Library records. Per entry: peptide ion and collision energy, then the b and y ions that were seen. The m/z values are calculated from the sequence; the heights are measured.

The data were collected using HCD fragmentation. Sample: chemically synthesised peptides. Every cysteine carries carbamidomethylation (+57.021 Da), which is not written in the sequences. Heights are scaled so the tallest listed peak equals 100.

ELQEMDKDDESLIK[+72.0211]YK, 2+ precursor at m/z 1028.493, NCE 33
147.113 ... 28 y1
243.134 ... 9 b2
310.176 ... 75 y2
371.193 ... 19 b3
500.235 ... 16 b4
510.292 ... 100 y3
623.376 ... 17 y4
713.359 ... 17 y11^2
843.401 ... 12 y13^2
989.424 ... 10 b8
1067.562 ... 16 y8
1182.589 ... 25 y9
1310.684 ... 17 y10
1425.711 ... 23 y11
1433.610 ... 22 b12
1546.694 ... 17 b13
1556.751 ... 22 y12
1685.794 ... 12 y13

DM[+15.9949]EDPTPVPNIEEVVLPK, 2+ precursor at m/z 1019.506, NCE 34
147.113 ... 28 y1
244.166 ... 85 y2
263.070 ... 100 b2
357.250 ... 27 y3
392.112 ... 38 b3
456.318 ... 12 y4
507.139 ... 60 b4
569.329 ... 13 y10^2
604.192 ... 8 b5
705.240 ... 22 b6
813.472 ... 9 y7
901.361 ... 9 b8
926.556 ... 10 y8
1137.651 ... 91 y10
1333.773 ... 52 y12
1531.873 ... 15 y14

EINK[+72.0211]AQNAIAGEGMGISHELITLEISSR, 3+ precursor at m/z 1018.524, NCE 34
175.119 ... 30 y1
243.134 ... 36 b2
262.151 ... 10 y2
349.183 ... 19 y3
357.177 ... 17 b3
462.267 ... 43 y4
557.293 ... 27 b4
591.310 ... 38 y5
628.330 ... 7 b5
692.875 ... 8 y12^2
704.394 ... 34 y6
777.928 ... 11 y14^2
805.441 ... 86 y7
871.959 ... 34 y16^2
918.525 ... 53 y8
936.480 ... 7 y17^2
941.469 ... 8 b8
964.991 ... 28 y18^2
1000.510 ... 34 y19^2
1031.609 ... 58 y9
1057.052 ... 25 y20^2
1092.570 ... 13 y21^2
1149.592 ... 14 y22^2
1160.652 ... 70 y10
1249.139 ... 11 y24^2
1296.652 ... 15 b24^2
1297.711 ... 46 y11
1384.743 ... 100 y12
1497.827 ... 11 y13
1554.849 ... 50 y14
1685.889 ... 10 y15
1742.911 ... 37 y16
1928.975 ... 20 y18